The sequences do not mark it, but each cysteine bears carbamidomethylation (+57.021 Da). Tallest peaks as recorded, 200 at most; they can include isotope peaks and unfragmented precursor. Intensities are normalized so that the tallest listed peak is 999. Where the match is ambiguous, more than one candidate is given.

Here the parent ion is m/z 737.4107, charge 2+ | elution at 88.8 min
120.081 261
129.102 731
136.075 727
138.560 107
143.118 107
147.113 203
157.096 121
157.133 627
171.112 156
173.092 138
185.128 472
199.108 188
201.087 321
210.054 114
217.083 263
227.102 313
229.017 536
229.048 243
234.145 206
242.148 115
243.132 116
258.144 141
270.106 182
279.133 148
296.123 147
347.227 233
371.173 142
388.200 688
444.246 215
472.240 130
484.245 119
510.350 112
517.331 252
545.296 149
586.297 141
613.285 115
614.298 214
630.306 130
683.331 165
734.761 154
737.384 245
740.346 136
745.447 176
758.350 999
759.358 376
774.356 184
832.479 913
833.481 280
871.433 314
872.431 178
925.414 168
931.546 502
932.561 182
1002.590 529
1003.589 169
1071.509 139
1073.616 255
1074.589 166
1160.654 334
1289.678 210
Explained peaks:
y1 +K	147.113
y2 +S	234.145
y3 +L	347.227
y5 +GI	517.331
y7 +LD	745.447
y8 +S	832.479
y9 +V	931.546
y10 +A	1002.590
y11 +A	1073.616
y12 +S	1160.654
y13 +E	1289.678
b2 +AL	185.128
b5 +ESA	472.240
y1-18	129.102
a2	157.133
a5	444.246
int AAV	242.148
int AVS	258.144
y8 isotope	833.481
y10 isotope	1003.589
Shortlist:
1. ALESAAVSLDGILSK 99%
Mods: none
Monoisotopic mass: 1472.8086 Da
Cleavages seen: 11 of 14
Protein match: Nesprin-1 (SYNE1, Q8NF91)
Protein positions: 1918-1932
Observed mass: 1472.807 Da

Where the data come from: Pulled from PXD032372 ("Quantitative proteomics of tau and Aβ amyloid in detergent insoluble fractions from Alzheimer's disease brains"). Sample: Homo sapiens. Sample conditions: material: frontal cortex; clinical group: Alzheimer's disease. Protease: trypsin. Instrument: Orbitrap Eclipse, HCD.